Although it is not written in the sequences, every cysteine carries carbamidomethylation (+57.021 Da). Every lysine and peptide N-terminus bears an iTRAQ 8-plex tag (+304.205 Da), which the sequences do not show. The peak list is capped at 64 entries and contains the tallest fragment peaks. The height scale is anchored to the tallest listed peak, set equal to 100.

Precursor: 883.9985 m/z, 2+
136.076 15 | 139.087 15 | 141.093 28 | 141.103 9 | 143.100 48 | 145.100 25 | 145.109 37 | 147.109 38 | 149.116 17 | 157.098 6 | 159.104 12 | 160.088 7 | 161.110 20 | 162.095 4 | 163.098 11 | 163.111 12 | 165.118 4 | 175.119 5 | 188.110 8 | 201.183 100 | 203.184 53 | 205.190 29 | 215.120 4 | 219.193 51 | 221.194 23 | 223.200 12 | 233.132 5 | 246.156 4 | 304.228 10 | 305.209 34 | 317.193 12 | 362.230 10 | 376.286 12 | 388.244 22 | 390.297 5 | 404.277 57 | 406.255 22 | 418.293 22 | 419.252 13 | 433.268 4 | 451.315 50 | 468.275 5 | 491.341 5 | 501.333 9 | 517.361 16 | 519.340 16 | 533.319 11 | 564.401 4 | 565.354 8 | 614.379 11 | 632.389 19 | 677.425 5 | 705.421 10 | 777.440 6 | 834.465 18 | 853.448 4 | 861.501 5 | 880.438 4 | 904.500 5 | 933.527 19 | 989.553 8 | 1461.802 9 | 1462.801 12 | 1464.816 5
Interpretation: TIWEPAAENK, 90%
Mods: only the fixed ones
Molecular formula: C66[13C]14H127N19[15N]2O23
Theoretical neutral mass: 1765.9824 Da
Precursor mass error: +0.0 ppm
Explained intensity: 18%
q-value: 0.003
Source protein: Phosphate-binding protein (sphX, B0JWI1)
Order not fixed by the main ion series: P5-E8
Matched peaks:
whole tag 305.209
b1+ 406.255
y1+ 451.315
a2+ 491.341
b2-H2O+ 501.333
b2+ 519.340
y2+ 565.354
a3+ 677.425
b3+ 705.421
b4+ 834.465
y6+ 933.527

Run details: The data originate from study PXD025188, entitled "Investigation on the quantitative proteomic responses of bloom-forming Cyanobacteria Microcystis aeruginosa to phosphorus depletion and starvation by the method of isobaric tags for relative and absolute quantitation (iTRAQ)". Organism of origin: Microcystis aeruginosa. Proteolysis was carried out with trypsin. Spectra were acquired by HCD fragmentation; the instrument was Q Exactive HF.